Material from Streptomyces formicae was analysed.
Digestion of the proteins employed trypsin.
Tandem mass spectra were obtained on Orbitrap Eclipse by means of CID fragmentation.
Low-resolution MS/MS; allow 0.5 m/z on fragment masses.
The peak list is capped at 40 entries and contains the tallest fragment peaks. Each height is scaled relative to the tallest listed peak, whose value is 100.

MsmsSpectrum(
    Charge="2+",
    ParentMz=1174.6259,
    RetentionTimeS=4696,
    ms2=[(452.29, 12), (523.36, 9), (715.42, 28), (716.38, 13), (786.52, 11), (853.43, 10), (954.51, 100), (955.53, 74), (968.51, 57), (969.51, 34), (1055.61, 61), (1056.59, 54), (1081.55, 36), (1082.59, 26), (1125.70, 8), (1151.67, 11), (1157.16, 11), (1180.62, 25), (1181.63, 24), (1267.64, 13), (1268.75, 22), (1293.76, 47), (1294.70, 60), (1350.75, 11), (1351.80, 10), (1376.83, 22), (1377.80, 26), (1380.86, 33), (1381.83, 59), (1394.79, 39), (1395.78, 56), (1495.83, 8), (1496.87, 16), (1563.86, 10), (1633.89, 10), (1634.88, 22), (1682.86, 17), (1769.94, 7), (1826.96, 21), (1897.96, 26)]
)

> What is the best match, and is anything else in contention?
[TMTpro]-FAGSGEDLVITPAAPVASGER
Confidence: firm, 99%

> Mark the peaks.
452.29 [b_1+]; 523.36 [b_2+]; 715.42 [y_7+]; 716.38 [y_7+ isotope]; 786.52 [y_8+]; 853.43 [b_6+]; 954.51 [y_10+]; 955.53 [y_10+ isotope]; 968.51 [b_7+]; 969.51 [b_7+ isotope]; 1055.61 [y_11+]; 1081.55 [b_8+]; 1082.59 [b_8+ isotope]; 1151.67 [y_12-NH3+]; 1180.62 [b_9+]; 1267.64 [y_13+]; 1293.76 [b_10+]; 1376.83 [b_11-H2O+]; 1377.80 [b_11-NH3+]; 1380.86 [y_14+]; 1394.79 [b_11+]; 1495.83 [y_15+]; 1633.89 [b_14+]

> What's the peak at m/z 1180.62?
m/z 1180.62: b_9+, the first 9 residues (FAGSGEDLV), charge 1+.

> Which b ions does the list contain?
b1, b2, b6, b7, b8, b9, b10, b11 and b14.

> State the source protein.
Aminopeptidase N (KY5_5922, A0A291QGK6), residues 117 to 137.